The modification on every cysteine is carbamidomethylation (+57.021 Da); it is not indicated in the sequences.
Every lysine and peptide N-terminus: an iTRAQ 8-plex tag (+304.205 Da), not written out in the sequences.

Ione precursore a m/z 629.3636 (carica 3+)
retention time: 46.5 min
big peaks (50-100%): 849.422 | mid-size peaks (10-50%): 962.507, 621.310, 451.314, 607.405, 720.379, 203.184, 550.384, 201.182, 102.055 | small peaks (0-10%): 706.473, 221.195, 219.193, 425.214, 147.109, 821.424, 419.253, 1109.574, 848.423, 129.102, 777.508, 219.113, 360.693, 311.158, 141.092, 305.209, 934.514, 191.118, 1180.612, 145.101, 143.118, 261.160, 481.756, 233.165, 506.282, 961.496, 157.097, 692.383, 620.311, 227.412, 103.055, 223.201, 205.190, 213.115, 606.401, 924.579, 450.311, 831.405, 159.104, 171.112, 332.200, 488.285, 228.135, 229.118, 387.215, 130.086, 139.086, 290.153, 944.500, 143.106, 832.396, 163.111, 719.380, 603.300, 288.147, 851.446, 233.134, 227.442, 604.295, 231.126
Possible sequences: {"NSDVEIFAVGVK": "99%"}
Modified residues: only the fixed ones | Formula: C71[13C]14H140N20[15N]2O25 | Precursor mass error: -4.3 ppm | Species: Capra hircus | Precursor neutral mass: 1885.069 Da | Order taken from the database: none
Ion assignments: imm E (102.055), internal-VG-CO (129.102), internal-AV-CO (143.118), internal-VG (157.097), internal-AV (171.112), internal-FA-CO (191.118), internal-FA (219.113), internal-AVG (228.135), internal-VE (229.118), internal-IF-CO (233.165), internal-IF (261.160), tag ion (305.209), b1 (419.253), y1 (451.314), b2 (506.282), y2 (550.384), b3-H2O (603.300), y3 (607.405), b3 (621.310), a4 (692.383), y4 (706.473), b4 (720.379), y5 (777.508), a5 (821.424), b5-H2O (831.405), b5-NH3 (832.396), b5 (849.422), y6 (924.579), a6 (934.514), b6-H2O (944.500), b6 (962.507), b7 (1109.574), b8 (1180.612)

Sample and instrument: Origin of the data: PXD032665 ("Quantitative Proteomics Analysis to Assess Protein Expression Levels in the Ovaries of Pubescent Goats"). Sample organism: Capra hircus. Experimental condition: strain: Anhui white goat; material: ovary; itraq mix: prepubertal and pubertal ovaries. Enzymatic digestion was performed using trypsin. MS/MS acquired on Q Exactive HF.